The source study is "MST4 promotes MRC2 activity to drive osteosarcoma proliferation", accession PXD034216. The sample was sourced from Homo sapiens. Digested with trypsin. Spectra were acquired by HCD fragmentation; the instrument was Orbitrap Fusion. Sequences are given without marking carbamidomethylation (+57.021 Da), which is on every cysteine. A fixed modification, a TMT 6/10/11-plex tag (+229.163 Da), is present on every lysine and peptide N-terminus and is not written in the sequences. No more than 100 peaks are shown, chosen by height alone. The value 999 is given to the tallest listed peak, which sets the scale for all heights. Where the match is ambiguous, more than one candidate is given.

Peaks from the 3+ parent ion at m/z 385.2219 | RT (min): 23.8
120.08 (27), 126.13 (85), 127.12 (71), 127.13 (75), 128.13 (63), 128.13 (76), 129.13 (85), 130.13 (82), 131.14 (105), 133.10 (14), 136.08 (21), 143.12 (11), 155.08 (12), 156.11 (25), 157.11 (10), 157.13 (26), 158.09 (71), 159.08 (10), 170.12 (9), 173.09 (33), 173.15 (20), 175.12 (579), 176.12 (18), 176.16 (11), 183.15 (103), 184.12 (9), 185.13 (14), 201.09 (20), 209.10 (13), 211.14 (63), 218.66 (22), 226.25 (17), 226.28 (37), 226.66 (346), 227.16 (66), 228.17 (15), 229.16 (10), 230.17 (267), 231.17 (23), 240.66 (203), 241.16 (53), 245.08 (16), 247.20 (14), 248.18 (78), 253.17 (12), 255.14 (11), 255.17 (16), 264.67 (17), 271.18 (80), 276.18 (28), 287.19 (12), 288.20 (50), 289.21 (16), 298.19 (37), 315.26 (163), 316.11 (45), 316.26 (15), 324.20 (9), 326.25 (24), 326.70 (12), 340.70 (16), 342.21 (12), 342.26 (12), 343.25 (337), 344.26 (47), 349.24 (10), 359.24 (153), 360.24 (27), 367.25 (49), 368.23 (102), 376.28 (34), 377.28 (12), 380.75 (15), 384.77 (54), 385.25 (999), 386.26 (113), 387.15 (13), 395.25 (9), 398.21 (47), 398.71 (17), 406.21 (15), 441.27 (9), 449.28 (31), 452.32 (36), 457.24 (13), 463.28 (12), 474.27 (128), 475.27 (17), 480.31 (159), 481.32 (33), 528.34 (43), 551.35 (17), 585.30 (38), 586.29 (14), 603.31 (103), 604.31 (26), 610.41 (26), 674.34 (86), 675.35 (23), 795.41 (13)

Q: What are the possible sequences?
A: {"IHAEN(+0.98)AIR": "99%"}

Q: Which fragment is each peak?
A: 175.12 = y1; 343.25 = b1; 230.17 = intact tag; 240.66 = b2^2+; 315.26 = a1; 480.31 = b2; 359.24 = y3; 474.27 = y4; 131.14 = reporter; 603.31 = y5; 674.34 = y6; 129.13 = reporter; 126.13 = reporter; 130.13 = reporter; 271.18 = y2-17; 128.13 = reporter; 127.13 = reporter; 158.09 = y1-17; 127.12 = reporter; 128.13 = reporter; 241.16 = b2^2+ isotope; 288.20 = y2; 398.21 = b5^2+; 344.26 = b1 isotope; 316.11 = int AEN(+0.98); 585.30 = y5-18; 452.32 = a2; 173.09 = int AE-28; 481.32 = b2 isotope; 276.18 = b3^2+; 157.13 = int AI-28; 604.31 = y5 isotope; 231.17 = intact tag isotope; 675.35 = y6 isotope; 201.09 = int AE; 176.12 = y1 isotope; 398.71 = b5^2+ isotope; 475.27 = y4 isotope; 551.35 = b3; 340.70 = b4^2+; 245.08 = int EN(+0.98); 289.21 = y2 isotope; 406.21 = y7^2+; 316.26 = a1 isotope; 586.29 = y5-17; 185.13 = int AI; 387.15 = int AEN(+0.98)A; 457.24 = y4-17; 209.10 = int HA; 795.41 = b5; 342.21 = y3-17; 157.11 = y1-18

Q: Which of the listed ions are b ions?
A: b1, b2, b3, b4 and b5.

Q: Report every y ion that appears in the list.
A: y1, y2, y3, y4, y5, y6 and y7.

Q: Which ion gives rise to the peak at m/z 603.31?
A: Assignment for m/z 603.31: y5, i.e. the last 5 residues (ENAIR), charge 1+.